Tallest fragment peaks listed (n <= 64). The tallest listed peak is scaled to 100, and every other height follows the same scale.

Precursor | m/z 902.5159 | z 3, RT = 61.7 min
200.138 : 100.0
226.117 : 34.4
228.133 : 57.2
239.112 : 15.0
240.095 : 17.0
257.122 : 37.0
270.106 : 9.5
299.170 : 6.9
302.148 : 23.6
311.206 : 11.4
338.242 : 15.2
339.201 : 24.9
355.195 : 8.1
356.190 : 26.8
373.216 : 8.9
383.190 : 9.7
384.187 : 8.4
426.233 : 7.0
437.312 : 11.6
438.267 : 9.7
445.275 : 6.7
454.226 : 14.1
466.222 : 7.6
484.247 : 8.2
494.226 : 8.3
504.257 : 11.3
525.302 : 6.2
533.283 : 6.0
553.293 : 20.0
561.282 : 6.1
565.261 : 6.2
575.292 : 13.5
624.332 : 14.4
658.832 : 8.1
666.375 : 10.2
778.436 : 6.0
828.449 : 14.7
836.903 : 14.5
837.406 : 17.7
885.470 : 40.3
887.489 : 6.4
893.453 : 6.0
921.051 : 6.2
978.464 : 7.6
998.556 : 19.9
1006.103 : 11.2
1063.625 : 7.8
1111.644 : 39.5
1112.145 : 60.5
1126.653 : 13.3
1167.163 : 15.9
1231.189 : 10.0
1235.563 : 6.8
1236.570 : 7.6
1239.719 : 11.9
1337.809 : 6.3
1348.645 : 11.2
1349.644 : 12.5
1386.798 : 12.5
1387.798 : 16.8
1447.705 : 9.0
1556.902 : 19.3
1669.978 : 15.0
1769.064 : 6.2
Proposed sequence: (cam)-AVQQPDGLAVLGIFLKIGPASQGLQK (0.65)
Neutral mass: 2704.526 Da
Peaks accounted for: 200.138 is a(2) | 1112.145 is y(22)²⁺ M+1 | 228.133 is b(2) | 885.470 is y(9) | 1111.644 is y(22)²⁺ | 257.122 is internal QQ | 226.117 is internal QP | 356.190 is b(3) | 339.201 is internal IGPA | 553.293 is internal PDGLAV | 998.556 is y(10) | 1556.902 is y(15) | 1387.798 is y(13) M+1 | 1167.163 is y(23)-NH3²⁺ | 1669.978 is y(16) | 828.449 is y(8) | 454.226 is internal PDGLA | 1126.653 is y(11) | 1386.798 is y(13) | 1239.719 is y(12) | 1231.189 is y(24)-NH3²⁺ | 383.190 is internal PDGL | 270.106 is internal PDG | 384.187 is internal PASQ | 484.247 is b(4) | 299.170 is internal QGL | 445.275 is y(4) | 1769.064 is y(17)

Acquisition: Conditions of this sample: material: lung. Digestion of the proteins employed trypsin. Fragmentation used: HCD.